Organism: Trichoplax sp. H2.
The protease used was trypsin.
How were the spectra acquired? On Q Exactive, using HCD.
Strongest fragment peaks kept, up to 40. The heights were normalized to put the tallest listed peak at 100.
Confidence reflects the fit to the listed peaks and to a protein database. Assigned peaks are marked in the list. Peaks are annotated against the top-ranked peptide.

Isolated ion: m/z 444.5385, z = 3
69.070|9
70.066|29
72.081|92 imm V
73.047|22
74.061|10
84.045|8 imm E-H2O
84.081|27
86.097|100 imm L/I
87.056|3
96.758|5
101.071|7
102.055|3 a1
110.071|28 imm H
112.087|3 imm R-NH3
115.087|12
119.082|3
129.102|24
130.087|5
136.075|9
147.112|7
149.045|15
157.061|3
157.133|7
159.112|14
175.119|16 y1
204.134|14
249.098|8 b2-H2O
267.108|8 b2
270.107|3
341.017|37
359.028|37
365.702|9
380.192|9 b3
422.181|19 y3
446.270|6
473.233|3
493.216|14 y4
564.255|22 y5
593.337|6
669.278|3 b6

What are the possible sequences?
1. EHISDSVAASC[+57.0215]R | 0.99

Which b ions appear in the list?
b2, b3 and b6.